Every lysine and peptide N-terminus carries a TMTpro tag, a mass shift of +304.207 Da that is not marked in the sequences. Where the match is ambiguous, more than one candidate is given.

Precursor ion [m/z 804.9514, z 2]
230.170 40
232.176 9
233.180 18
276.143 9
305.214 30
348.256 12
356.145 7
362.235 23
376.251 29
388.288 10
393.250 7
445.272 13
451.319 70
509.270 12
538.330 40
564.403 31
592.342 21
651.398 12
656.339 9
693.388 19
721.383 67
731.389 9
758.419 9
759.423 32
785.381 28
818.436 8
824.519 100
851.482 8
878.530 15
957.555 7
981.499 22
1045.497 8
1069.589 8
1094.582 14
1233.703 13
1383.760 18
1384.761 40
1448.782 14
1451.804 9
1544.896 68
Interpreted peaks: 451.319 = y(1) +K, 564.403 = y(2) +L, 824.519 = y(4) +PY, 362.235 = b(1) +G, 509.270 = b(2) +M(+15.99), 656.339 = b(3) +F, 785.381 = b(4) +E, 1045.497 = b(6) +PY, 445.272 = b(2)-CH4SO, 592.342 = b(3)-CH4SO, 721.383 = b(4)-CH4SO, 818.436 = b(5)-CH4SO, 981.499 = b(6)-CH4SO, 1094.582 = b(7)-CH4SO, 305.214 = whole tag
Leading candidate: GM(+15.99)FEPYLK (99%)
Modifications: oxidation on M2
Molecular formula: C63[13C]14H119N11[15N]4O19S
Monoisotopic mass: 1607.8878 Da
Mass error: +0.2 ppm
Cleavages seen: 6 of 7
Neutral mass: 1607.888 Da
Residues whose order the peaks leave open: P5-Y6

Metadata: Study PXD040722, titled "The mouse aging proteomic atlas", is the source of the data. The biological source of the sample is Mus musculus. Sample details: strain: C57BL/6J; genotype: wild type; mixed in run: ages 6, 15, 24 and 30 months. Digested with trypsin. Instrument for these spectra: Orbitrap Fusion Lumos.